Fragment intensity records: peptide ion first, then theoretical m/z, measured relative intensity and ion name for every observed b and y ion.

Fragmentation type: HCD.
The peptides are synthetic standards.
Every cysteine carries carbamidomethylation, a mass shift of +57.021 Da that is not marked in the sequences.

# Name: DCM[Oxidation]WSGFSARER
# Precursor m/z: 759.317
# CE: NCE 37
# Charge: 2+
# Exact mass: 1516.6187
175.119; 100 y1
276.065; 52 b2
304.162; 10 y2
423.100; 14 b3
531.300; 11 y4
548.270; 10 y9^2+
618.332; 10 y5
822.422; 13 y7
909.454; 23 y8
1095.533; 9 y9
END

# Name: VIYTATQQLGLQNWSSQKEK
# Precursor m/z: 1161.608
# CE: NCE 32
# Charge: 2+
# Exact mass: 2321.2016
213.160; 43 b2
276.155; 12 y2
376.223; 19 b3
404.250; 21 y3
477.271; 18 b4
532.309; 14 y4
548.308; 13 b5
619.341; 29 y5
649.356; 11 b6
706.373; 45 y6
773.405; 2 y13^2+
777.414; 13 b7
837.434; 4 y14^2+
887.958; 9 y15^2+
892.452; 26 y7
905.473; 19 b8
923.476; 12 y16^2+
974.000; 14 y17^2+
1006.495; 41 y8
1018.557; 10 b9
1055.532; 26 y18^2+
1075.578; 6 b10
1112.074; 3 y19^2+
1134.554; 31 y9
1188.662; 3 b11
1247.638; 17 y10
1304.659; 100 y11
1316.721; 2 b12
1417.743; 49 y12
1545.802; 23 y13
1616.843; 2 b14
1673.861; 11 y14
1774.908; 18 y15
1845.945; 9 y16
1946.993; 5 y17
END

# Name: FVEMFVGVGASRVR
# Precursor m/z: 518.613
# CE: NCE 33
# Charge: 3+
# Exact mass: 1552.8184
175.119; 8 y1
247.144; 14 b2
274.187; 4 y2
323.193; 1 y6^2+
372.727; 1 y7^2+
376.187; 4 b3
401.238; 8 y8^2+
450.772; 10 y9^2+
524.307; 18 y10^2+
589.827; 28 y11^2+
654.348; 100 y12^2+
703.882; 15 y13^2+
744.448; 1 y7
801.469; 4 y8
900.537; 1 y9
END

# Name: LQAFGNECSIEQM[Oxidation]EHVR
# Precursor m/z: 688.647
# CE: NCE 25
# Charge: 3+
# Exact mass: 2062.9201
175.119; 4 y1
206.127; 1 y3^2+
242.150; 51 b2
274.187; 3 y2
313.187; 17 b3
344.166; 1 y5^2+
408.195; 1 y6^2+
411.246; 3 y3
460.255; 2 b4
472.716; 1 y7^2+
517.277; 1 b5
529.258; 1 y8^2+
540.289; 2 y4
572.774; 1 y9^2+
631.320; 1 b6
652.790; 5 y10^2+
687.324; 3 y5
717.311; 4 y11^2+
760.362; 1 b7
774.333; 4 y12^2+
802.843; 25 y13^2+
815.383; 4 y6
876.377; 29 y14^2+
895.877; 1 b15^2+
911.896; 100 y15^2+
944.425; 7 y7
945.411; 3 b16^2+
975.925; 3 y16^2+
1007.425; 1 b9
1057.510; 1 y8
1120.509; 1 b10
1144.542; 3 y9
1304.572; 2 y10
1433.615; 1 y11
1604.679; 1 y13
END

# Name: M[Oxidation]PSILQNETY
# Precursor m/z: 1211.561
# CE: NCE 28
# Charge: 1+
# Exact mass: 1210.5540
245.095; 44 b2
283.129; 12 y2
332.127; 17 b3
445.212; 60 b4
526.214; 15 y4
558.296; 100 b5
654.273; 37 y5
686.354; 76 b6
767.357; 40 y6
800.397; 36 b7
880.441; 12 y7
929.440; 64 b8
967.473; 10 y8
1030.487; 31 b9
1064.526; 20 y9
END

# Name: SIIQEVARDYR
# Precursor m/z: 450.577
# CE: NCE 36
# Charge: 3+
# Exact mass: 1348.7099
175.119; 12 y1
201.123; 11 b2
305.159; 1 y4^2+
314.207; 1 b3
338.182; 100 y2
340.677; 1 y5^2+
390.212; 5 y6^2+
453.209; 3 y3
454.733; 6 y7^2+
518.762; 17 y8^2+
575.304; 33 y9^2+
631.846; 1 y10^2+
680.347; 1 y5
779.416; 1 y6
908.458; 1 y7
1036.517; 1 y8
END

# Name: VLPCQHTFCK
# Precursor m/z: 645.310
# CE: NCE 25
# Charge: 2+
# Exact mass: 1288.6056
147.113; 1 y1
213.160; 8 b2
307.143; 1 y2
454.212; 1 y3
490.707; 1 y7^2+
539.234; 100 y8^2+
555.260; 2 y4
595.776; 6 y9^2+
692.318; 2 y5
820.377; 2 y6
836.408; 1 b7
980.408; 2 y7
983.477; 1 b8
1077.460; 23 y8
1143.507; 1 b9
END

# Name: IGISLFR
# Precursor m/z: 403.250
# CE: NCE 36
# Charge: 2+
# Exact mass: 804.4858
171.113; 19 b2
175.119; 37 y1
284.197; 1 b3
322.187; 10 y2
371.229; 3 b4
435.271; 12 y3
522.303; 61 y4
635.388; 19 y5
692.409; 100 y6
END

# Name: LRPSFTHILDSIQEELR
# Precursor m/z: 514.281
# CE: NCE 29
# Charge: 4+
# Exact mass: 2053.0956
175.119; 8 y1
270.192; 3 b2
288.203; 15 y2
337.677; 5 y5^2+
394.219; 1 y6^2+
394.221; 1 b10^3+
417.246; 17 y3
420.230; 25 b7^2+
423.231; 7 b11^3+
476.772; 30 b8^2+
533.314; 18 b9^2+
546.288; 55 y4
590.827; 60 b10^2+
634.343; 100 b11^2+
674.347; 58 y5
690.885; 6 b12^2+
702.393; 3 b6
754.915; 4 b13^2+
839.452; 6 b7
952.536; 3 b8
END

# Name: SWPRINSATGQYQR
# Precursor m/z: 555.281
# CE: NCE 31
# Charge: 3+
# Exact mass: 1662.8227
175.119; 5 y1
274.119; 15 b2
303.178; 1 y2
376.688; 1 y6^2+
377.703; 1 b6^2+
421.219; 1 b7^2+
466.241; 4 y3
527.273; 2 b4
594.299; 3 y4
640.357; 1 b5
647.337; 1 y11^2+
651.321; 9 y5
695.863; 100 y12^2+
752.369; 9 y6
754.399; 1 b6
788.903; 1 y13^2+
823.406; 2 y7
841.432; 1 b7
910.438; 1 y8
912.469; 2 b8
1137.565; 1 y10
END